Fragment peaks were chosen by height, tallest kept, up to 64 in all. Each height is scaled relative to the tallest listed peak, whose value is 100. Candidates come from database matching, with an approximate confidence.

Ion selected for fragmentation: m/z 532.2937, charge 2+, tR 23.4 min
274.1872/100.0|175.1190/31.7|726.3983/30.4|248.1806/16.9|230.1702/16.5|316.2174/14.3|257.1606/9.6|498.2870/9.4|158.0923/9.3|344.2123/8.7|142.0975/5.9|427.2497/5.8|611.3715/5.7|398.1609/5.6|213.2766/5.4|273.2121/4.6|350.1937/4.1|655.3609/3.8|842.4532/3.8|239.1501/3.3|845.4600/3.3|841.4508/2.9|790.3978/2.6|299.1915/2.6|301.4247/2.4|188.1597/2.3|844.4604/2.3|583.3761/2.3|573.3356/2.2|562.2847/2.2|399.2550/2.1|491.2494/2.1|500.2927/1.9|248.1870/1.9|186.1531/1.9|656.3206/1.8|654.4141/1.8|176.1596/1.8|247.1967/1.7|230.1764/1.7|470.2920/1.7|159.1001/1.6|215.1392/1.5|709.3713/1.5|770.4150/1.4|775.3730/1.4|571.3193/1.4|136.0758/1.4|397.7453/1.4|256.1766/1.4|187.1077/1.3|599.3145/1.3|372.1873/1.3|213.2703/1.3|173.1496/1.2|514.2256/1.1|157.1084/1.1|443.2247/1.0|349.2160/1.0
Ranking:
1. [TMT6plex]-NM[Oxidation]ALDVR (very high, 98%)
Modifications: a TMT 6/10/11-plex tag on the N-terminus and oxidation on M2 | Elemental formula: C41[13C]4H79N12[15N]O14S | Theoretical neutral mass: 1062.5695 Da | Observed mass: 1062.573 Da
Peaks accounted for: 157.1084 -> y1-H2O; 158.0923 -> y1-NH3; 175.1190 -> y1; 230.1702 -> whole tag; 256.1766 -> y2-H2O; 257.1606 -> y2-NH3; 274.1872 -> y2; 316.2174 -> a1; 344.2123 -> b1; 372.1873 -> y3-NH3; 427.2497 -> b2-CH4SO; 491.2494 -> b2; 498.2870 -> b3-CH4SO; 500.2927 -> precursor-CH4SO^2+; 562.2847 -> b3; 573.3356 -> y5; 611.3715 -> b4-CH4SO; 726.3983 -> b5-CH4SO; 790.3978 -> b5

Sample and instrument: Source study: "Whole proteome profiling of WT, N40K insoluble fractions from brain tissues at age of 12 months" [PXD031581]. The sample analysed here came from Mus musculus. Recorded for this sample: run type: fraction series; material: hippocampus; time: 12 months of age; extract: RIPA-insoluble fraction (8 M urea, 2% SDS); tmt mix: wild type and N40K transgenic; fraction: 30. enzyme=trypsin. Precursors were fragmented using HCD; instrument: Q Exactive HF.